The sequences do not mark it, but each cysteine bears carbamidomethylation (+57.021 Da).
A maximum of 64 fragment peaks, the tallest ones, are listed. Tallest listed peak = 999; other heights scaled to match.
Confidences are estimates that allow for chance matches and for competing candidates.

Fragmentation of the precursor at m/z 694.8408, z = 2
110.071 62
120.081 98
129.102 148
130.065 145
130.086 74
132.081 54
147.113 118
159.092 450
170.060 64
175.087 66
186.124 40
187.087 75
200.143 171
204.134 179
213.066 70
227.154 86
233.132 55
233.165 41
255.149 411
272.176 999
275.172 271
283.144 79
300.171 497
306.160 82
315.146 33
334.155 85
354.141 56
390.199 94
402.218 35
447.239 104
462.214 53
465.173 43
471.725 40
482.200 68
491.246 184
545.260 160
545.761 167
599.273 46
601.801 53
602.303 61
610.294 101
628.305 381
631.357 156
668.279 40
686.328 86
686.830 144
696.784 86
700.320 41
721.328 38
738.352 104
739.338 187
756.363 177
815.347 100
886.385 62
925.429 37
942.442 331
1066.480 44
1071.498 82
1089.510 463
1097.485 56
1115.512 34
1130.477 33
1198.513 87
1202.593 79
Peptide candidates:
1) WLFWQHTDAGK, probability 0.99
PTMs: none
Formula: C67H89N17O16
Calculated monoisotopic mass: 1387.6673 Da
Error: -0.2 ppm
Explained intensity: 75%
Bond coverage: 10 of 10
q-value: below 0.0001
Neutral mass: 1387.667 Da
Residues whose order the peaks leave open: none
Fragment matches: y1+ 147.113, y2+ 204.134, y3+ 275.172, y4+ 390.199, y5+ 491.246, y6+ 628.305, y7+ 756.363, y8+ 942.442, y8++ 471.725, y9+ 1089.510, y9++ 545.260, y10+ 1202.593, y10++ 601.801, b2+ 300.171, b3+ 447.239, y1-H2O+ 129.102, y1-NH3+ 130.086, y2-H2O+ 186.124, y6-H2O+ 610.294, y7-H2O+ 738.352, y7-NH3+ 739.338, y9-H2O+ 1071.498, b8-NH3+ 1097.485, a2+ 272.176, precursor-NH3++ 686.328, internal-FW-CO 306.160, internal-WQ 315.146, internal-FW 334.155, internal-HTD 354.141, internal-FWQ 462.214, internal-QHTD 482.200, internal-FWQH 599.273, H immonium 110.071, F immonium 120.081, W immonium 159.092, y9++ iso1 545.761, y10++ iso1 602.303, precursor-NH3++ iso1 686.830

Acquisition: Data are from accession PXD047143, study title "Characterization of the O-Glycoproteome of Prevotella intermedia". Sample origin: Prevotella intermedia ATCC 25611 = DSM 20706. Sample details: strain: ATCC 25611. Proteolysis: trypsin. The peptides were measured on Orbitrap Fusion Lumos.